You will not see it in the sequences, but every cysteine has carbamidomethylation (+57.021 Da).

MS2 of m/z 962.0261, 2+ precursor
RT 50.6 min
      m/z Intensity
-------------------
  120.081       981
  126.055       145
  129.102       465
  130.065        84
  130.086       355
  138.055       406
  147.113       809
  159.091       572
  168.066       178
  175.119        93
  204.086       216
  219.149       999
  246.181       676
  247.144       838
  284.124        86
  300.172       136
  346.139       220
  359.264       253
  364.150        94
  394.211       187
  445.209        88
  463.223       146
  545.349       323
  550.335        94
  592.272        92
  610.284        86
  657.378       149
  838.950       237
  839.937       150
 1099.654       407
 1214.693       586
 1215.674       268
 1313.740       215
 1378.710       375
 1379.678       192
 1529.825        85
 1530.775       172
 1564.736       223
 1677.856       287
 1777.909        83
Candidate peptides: {"FVFSEVN[Deamidated]GDRLIWLVK": "confident, 99%"}
PTMs: deamidation on N7; Molecular formula: C92H139N21O24; Explained intensity: 79%; Bonds covered: 9 of 15; Protein match: Protein-glutamine gamma-glutamyltransferase 4 (TGM4, P49221); Location: 384-399; Species: Homo sapiens
Identified fragments: 219.149: a2, 120.081: immonium F, 247.144: b2, 147.113: y1, 246.181: y2, 1214.693: y10, 159.091: immonium W, 129.102: y1-H2O, 1099.654: y9, 1378.710: b12, 130.086: y1-NH3, 545.349: y4, 1677.856: b14, 359.264: y3, 838.950: y14^2, 346.139: int FSE-H2O, 1313.740: y11, 394.211: b3, 657.378: y11^2, 300.172: int IW, 364.150: int FSE, 550.335: y9^2, 592.272: b5-H2O, 610.284: b5, 1529.825: y13

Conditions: Sampled organism(s): Homo sapiens. Recorded for this sample: material: ejaculated spermatozoa. Digestion was done with trypsin. Fragmentation method: HCD.